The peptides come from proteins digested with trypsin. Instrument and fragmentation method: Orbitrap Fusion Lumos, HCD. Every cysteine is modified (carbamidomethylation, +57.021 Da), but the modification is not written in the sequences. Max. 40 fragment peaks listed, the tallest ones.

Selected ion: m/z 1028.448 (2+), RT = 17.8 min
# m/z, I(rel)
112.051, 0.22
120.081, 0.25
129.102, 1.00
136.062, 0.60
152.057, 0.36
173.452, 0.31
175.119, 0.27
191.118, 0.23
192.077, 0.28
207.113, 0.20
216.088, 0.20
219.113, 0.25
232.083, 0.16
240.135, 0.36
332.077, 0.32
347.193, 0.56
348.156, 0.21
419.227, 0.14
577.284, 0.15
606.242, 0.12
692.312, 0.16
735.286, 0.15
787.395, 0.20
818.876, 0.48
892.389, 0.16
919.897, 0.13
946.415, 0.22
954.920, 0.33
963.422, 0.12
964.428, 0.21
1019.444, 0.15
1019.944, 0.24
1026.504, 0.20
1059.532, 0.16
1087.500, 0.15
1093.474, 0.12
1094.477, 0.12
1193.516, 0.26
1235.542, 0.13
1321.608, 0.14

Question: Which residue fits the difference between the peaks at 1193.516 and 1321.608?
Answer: The match is lysine (K): gap 128.092, residue mass 128.095.

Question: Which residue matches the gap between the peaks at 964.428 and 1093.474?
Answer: Subtraction gives 129.046, which matches the residue mass of glutamate (E) (129.043).

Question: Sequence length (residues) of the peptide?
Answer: 18 amino acid residues.

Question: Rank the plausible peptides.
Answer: FAEEEEKTEAAEDTEKAE (0.99)

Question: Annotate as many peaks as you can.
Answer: [(347.193, "y3"), (577.284, "y5"), (692.312, "y6"), (892.389, "y8"), (963.422, "y9"), (1193.516, "y11"), (1321.608, "y12"), (219.113, "b2"), (348.156, "b3"), (606.242, "b5"), (735.286, "b6"), (964.428, "b8"), (1093.474, "b9"), (1235.542, "b11"), (954.920, "b17^2+"), (946.415, "b8-H2O"), (191.118, "a2"), (1019.444, "precursor-H2O^2+"), (1019.944, "precursor-NH3^2+"), (120.081, "immonium F"), (1094.477, "b9 iso1")]

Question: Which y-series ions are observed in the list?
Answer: y3, y5, y6, y8, y9, y11 and y12.

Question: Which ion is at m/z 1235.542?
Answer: m/z 1235.542 is labelled b11, which refers to the first 11 residues (FAEEEEKTEAA), charge 1+.

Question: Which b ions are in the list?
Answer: b2, b3, b5, b6, b8, b9, b11 and b17.